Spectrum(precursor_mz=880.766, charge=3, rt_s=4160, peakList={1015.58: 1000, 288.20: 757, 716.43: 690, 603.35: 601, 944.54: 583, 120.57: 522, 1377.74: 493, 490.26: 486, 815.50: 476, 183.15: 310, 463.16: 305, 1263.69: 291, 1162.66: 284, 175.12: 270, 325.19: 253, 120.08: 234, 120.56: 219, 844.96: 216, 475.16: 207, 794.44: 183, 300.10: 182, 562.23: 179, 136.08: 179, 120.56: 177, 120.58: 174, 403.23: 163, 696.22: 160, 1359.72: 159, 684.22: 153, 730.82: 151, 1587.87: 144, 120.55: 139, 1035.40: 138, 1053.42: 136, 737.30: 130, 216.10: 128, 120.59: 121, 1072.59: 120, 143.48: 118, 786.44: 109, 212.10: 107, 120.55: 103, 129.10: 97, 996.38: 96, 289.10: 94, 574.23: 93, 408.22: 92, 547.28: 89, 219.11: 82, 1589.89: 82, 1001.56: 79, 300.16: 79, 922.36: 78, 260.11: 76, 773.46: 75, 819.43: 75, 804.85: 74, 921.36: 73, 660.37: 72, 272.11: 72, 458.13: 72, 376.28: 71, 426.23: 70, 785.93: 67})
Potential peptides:
  QM(cam)YVC(cam)QADPINTFAEVLISDLR, uncertain
Interpreted peaks: 1015.58 y9; 288.20 y2; 716.43 y6; 603.35 y5; 944.54 y8; 1377.74 y12; 490.26 y4; 815.50 y7; 463.16 b3-NH3; 1263.69 y11; 175.12 y1; 325.19 int(PIN); 120.08 Imm-F; 475.16 int(C(cam)QAD); 794.44 y14^2; 300.10 b2-NH3; 562.23 b4-NH3; 136.08 Imm-Y; 403.23 y3; 1359.72 y12-H2O; 1587.87 y14; 1035.40 b8-H2O; 1053.42 b8; 216.10 int(NT); 786.44 y14-NH3^2 13C; 289.10 int(C(cam)Q); 219.11 int(FA); 300.16 int(AEV); 922.36 b7-NH3 13C; 260.11 int(VC(cam)); 921.36 b7-NH3; 426.23 int(PINT); 785.93 y14-NH3^2

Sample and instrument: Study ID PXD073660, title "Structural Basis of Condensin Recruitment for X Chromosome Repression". Species: Caenorhabditis elegans. The sample: treatment: BS3 cross-linking; dose: 0.5 mM BS3; extract: in-gel trypsin digest of cross-linked bands. Digestion was done with trypsin. Analysis was carried out on Orbitrap Ascend.